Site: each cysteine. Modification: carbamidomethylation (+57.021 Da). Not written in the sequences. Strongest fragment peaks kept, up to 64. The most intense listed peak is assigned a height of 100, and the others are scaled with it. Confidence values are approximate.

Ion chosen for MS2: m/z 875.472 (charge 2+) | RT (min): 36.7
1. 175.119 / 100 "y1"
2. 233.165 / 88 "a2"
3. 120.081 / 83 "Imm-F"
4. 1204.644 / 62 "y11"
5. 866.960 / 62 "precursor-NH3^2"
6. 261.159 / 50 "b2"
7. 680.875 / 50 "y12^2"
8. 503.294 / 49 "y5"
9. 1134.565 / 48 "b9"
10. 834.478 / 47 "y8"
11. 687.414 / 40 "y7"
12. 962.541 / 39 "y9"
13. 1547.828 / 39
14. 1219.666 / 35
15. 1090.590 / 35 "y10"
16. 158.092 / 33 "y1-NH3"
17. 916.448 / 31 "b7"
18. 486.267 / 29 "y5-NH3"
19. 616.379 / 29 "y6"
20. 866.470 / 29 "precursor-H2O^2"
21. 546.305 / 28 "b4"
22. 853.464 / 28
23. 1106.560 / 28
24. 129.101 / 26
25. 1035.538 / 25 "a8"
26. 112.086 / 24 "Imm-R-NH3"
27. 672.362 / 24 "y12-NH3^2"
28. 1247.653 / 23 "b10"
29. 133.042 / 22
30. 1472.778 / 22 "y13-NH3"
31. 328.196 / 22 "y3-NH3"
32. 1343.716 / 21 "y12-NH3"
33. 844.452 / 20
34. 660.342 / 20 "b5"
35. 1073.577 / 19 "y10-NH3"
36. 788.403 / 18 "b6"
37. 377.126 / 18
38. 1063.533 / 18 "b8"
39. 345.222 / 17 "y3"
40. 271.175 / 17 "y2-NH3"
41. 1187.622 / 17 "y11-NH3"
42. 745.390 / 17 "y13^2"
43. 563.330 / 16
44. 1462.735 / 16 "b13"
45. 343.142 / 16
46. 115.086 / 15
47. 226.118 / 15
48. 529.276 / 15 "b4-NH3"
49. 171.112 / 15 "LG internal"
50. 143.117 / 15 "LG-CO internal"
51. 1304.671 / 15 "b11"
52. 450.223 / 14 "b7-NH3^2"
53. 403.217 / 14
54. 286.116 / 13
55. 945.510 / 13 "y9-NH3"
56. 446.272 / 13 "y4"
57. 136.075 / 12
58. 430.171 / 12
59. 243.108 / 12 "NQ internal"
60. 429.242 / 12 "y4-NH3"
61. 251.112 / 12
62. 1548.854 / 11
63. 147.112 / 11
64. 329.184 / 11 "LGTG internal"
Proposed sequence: FLERNQQFALGTGLR
Estimated confidence: almost certain
PTMs: none | Explained intensity: 79% | Backbone bonds with an ion: 13 of 14 | Neutral mass: 1748.929 Da | Residues the ladder does not order: F1-L2

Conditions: Fragment ions were generated by HCD. Sample: chemically synthesised peptides.